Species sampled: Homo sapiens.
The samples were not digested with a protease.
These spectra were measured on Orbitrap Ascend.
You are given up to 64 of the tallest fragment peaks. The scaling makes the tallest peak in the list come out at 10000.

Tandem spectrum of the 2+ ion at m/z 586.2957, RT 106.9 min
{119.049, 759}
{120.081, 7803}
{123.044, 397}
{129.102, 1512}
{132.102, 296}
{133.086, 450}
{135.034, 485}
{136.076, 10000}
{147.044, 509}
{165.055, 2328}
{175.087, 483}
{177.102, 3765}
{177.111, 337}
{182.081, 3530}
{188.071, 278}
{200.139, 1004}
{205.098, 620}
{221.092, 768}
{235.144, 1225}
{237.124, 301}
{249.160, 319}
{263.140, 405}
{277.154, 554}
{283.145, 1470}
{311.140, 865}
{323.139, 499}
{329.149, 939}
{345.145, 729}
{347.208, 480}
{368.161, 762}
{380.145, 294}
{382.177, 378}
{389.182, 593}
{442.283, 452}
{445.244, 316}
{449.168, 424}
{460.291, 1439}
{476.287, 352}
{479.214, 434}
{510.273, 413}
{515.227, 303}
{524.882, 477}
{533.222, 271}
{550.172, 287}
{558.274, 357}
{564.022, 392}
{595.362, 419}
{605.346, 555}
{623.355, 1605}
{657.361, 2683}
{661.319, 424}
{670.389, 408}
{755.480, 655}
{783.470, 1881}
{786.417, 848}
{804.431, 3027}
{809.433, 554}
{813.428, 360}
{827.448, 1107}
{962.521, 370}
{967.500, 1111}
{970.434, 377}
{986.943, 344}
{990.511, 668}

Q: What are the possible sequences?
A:
  GFYFAKLYY - 99%

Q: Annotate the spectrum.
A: 120.08 [immonium F] | 136.08 [immonium Y] | 177.10 [a2] | 182.08 [y1] | 200.14 [AK internal] | 205.10 [b2] | 249.16 [LY-28 internal] | 277.15 [LY internal] | 283.15 [FY-28 internal] | 311.14 [FY internal] | 345.15 [y2] | 347.21 [FAK internal] | 368.16 [b3] | 382.18 [YFA internal] | 460.29 [FAKL internal] | 476.29 [AKLY internal] | 510.27 [YFAK internal] | 515.23 [b4] | 657.36 [y5] | 804.43 [y6] | 809.43 [b7-18] | 827.45 [b7] | 962.52 [a8] | 967.50 [y7] | 990.51 [b8]

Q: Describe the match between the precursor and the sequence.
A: Calculated m/z 586.2948 implies an error of +1.6 ppm.

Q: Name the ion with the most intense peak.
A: Peak m/z 136.076 -> immonium Y: the immonium ion of tyrosine.

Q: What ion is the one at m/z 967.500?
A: The identity of the m/z 967.500 peak is y7: the last 7 residues (YFAKLYY), charge 1+.

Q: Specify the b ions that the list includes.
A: b2, b3, b4, b7 and b8.